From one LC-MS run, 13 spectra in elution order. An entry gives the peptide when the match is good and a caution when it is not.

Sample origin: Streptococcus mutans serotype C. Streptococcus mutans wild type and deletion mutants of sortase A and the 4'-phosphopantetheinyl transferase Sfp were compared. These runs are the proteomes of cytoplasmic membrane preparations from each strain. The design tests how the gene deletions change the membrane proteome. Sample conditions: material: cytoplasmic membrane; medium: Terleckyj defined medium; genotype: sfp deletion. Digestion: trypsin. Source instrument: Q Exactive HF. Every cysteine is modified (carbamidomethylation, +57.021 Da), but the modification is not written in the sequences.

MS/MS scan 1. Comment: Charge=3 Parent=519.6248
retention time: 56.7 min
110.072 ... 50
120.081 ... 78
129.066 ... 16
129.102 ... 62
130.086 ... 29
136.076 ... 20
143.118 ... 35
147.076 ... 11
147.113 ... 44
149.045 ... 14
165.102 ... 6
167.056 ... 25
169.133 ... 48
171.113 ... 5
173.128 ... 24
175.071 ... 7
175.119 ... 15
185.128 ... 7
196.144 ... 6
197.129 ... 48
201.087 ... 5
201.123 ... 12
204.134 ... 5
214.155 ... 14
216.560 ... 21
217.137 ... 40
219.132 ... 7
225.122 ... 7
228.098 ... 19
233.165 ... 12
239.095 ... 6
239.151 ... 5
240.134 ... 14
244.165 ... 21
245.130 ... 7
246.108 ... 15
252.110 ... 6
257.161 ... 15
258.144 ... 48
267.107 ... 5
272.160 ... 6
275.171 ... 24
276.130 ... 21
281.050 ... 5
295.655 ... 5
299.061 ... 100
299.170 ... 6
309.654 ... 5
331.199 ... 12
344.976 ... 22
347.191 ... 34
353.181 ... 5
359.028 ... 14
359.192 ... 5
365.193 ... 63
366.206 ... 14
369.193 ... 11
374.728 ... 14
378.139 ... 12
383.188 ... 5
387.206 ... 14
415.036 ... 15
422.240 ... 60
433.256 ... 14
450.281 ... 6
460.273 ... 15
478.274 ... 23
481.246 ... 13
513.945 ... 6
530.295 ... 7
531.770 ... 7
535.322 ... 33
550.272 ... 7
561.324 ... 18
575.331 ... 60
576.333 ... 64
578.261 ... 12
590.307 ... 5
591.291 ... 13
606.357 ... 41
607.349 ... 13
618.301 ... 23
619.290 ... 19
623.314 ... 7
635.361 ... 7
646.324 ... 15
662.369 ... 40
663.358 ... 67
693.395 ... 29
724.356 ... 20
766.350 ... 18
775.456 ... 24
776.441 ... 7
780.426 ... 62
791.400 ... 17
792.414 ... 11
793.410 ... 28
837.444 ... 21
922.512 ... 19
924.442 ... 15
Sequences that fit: unassigned
Some peaks fit a peptide that may have been co-isolated: QLQEHFLTTLAEK, 3+, precursor 519.95. Ions: y1+ 147.113, y3+ 347.191, y4+ 460.273, y5+ 561.324, y6+ 662.369, y7+ 775.456

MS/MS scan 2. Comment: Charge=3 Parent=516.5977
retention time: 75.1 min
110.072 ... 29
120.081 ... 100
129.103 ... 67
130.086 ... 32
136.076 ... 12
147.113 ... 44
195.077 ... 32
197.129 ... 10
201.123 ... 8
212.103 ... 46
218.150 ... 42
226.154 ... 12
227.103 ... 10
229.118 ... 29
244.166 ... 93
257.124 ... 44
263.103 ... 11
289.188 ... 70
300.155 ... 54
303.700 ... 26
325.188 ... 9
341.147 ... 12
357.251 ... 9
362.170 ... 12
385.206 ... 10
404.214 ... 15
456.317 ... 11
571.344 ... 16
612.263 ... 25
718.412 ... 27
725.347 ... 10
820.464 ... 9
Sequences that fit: no confident match

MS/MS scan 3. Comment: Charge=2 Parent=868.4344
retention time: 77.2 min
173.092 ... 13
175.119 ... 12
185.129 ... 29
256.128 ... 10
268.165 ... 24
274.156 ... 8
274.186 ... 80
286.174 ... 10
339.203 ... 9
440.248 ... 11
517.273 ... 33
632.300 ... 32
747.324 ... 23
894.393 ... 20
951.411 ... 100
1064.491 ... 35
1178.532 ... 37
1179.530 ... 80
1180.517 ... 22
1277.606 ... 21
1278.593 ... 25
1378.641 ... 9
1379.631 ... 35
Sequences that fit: unassigned
Some peaks fit a peptide that may have been co-isolated: LATATVNLGFDDQDVR, 2+, precursor 867.94. Ions: y1+ 175.119, b2+ 185.129, y2+ 274.186, b3+ 286.174, y4+ 517.273, y5+ 632.300, y6+ 747.324, y7+ 894.393, y8+ 951.411, y11+ 1277.606

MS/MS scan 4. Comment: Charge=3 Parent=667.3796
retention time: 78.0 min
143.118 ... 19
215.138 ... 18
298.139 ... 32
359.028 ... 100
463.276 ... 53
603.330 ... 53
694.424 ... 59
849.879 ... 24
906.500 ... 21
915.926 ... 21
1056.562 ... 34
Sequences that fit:
- VRDIPLHLPENIDLTVR [low]
Peak labels: b6+ 694.424, y9+ 1056.562

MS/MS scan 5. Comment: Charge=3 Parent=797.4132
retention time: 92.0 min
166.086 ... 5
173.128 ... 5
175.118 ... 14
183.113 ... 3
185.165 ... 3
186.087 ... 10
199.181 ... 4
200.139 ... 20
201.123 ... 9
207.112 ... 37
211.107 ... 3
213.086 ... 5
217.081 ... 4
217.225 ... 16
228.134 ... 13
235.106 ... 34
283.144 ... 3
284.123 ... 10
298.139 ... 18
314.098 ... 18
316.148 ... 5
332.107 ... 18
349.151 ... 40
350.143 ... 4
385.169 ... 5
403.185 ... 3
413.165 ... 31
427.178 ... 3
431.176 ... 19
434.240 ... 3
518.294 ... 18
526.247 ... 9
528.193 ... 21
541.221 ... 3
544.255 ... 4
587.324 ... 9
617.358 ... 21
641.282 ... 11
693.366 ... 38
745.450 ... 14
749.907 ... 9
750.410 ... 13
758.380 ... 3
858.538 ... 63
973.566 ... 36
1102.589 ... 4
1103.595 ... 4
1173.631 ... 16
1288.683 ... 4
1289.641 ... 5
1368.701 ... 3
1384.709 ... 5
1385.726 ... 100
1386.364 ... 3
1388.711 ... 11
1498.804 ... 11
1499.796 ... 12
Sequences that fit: no confident match

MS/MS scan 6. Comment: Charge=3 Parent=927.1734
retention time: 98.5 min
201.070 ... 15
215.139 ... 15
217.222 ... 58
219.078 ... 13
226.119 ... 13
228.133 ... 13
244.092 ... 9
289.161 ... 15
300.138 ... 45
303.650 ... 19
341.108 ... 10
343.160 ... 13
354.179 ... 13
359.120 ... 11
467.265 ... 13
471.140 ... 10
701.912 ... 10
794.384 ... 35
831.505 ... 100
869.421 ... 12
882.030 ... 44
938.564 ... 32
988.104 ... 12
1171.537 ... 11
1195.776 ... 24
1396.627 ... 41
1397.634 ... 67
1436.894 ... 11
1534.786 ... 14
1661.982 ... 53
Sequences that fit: none found

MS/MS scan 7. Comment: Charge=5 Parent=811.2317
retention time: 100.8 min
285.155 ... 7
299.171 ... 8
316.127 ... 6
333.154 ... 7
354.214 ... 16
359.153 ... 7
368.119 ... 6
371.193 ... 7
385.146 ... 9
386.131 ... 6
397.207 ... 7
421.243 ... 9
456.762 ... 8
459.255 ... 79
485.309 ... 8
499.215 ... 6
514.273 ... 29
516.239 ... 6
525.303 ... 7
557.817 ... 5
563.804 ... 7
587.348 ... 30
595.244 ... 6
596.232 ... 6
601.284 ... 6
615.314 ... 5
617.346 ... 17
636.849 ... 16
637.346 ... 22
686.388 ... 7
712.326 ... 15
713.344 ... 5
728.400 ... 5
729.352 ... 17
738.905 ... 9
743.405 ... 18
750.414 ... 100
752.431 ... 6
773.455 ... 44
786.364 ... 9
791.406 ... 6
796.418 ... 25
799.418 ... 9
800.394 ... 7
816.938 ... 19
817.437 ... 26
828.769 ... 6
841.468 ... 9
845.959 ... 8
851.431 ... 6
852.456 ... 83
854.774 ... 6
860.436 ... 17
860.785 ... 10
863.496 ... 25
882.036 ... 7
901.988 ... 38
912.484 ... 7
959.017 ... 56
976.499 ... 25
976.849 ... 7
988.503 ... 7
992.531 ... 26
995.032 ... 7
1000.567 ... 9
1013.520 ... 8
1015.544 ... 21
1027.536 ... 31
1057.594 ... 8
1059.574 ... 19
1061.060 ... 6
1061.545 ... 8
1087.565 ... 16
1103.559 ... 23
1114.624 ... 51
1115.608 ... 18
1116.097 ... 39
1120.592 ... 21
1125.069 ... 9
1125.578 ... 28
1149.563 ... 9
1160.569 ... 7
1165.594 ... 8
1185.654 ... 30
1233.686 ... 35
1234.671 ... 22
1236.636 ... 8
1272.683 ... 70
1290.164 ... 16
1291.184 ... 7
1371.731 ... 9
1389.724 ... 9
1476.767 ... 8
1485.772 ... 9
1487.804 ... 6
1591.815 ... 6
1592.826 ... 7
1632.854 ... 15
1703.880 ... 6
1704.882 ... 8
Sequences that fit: unassigned

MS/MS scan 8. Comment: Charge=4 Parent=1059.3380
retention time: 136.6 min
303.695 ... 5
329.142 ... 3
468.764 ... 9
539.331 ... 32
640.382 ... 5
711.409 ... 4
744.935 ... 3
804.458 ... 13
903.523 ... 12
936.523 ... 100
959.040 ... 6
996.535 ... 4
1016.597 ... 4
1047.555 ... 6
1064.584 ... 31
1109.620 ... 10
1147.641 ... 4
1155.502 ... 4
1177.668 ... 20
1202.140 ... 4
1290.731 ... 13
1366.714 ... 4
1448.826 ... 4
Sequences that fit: no reliable match

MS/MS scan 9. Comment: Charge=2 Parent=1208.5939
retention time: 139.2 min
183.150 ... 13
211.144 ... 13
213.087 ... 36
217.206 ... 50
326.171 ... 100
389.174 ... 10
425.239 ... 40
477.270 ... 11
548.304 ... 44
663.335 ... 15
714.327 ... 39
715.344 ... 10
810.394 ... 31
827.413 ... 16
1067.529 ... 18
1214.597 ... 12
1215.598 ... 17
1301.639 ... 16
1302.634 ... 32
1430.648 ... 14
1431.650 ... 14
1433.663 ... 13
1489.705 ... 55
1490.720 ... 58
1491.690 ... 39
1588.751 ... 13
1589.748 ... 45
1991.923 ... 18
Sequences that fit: none found

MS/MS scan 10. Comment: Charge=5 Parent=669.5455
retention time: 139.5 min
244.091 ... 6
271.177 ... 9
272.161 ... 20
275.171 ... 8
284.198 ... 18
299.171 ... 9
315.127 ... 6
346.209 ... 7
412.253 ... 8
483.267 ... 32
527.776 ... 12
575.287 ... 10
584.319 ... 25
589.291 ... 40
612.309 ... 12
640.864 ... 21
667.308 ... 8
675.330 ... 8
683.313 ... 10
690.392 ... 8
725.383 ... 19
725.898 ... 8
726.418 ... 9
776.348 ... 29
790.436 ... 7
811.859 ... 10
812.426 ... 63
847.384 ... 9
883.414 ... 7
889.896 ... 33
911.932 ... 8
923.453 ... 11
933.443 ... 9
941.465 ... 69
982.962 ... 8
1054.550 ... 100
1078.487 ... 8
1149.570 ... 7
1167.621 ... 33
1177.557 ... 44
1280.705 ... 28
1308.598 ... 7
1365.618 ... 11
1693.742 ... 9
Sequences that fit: no peptide assigned

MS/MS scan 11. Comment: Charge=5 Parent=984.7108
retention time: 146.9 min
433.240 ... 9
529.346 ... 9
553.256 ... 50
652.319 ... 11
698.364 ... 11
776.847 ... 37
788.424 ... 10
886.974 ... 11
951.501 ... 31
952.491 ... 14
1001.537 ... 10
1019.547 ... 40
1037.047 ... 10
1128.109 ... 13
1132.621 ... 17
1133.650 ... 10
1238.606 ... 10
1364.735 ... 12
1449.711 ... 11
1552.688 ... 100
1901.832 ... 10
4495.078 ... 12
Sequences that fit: unknown

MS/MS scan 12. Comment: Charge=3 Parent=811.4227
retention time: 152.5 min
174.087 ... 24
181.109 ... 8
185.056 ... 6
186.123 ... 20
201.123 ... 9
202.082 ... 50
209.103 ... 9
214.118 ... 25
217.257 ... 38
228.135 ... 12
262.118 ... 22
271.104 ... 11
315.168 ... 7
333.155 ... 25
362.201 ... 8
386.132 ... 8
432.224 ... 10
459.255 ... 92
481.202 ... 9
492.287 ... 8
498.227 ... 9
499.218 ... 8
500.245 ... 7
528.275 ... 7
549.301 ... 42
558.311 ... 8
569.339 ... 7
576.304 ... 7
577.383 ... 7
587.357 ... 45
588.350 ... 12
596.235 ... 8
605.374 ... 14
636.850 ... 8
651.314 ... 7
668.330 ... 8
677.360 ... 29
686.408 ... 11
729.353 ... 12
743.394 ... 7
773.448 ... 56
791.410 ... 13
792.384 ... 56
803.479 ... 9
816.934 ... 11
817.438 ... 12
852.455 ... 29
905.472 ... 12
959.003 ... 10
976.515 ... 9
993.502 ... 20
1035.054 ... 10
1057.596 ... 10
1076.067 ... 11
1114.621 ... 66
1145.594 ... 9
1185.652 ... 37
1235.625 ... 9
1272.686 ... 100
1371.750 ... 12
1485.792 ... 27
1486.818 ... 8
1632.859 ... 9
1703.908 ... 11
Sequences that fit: none found

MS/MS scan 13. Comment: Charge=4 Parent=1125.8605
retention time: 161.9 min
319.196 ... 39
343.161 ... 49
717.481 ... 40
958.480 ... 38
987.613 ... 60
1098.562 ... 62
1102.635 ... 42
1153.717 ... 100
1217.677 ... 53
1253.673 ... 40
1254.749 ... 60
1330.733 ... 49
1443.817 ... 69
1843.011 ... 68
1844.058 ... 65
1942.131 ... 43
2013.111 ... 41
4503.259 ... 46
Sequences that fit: no confident match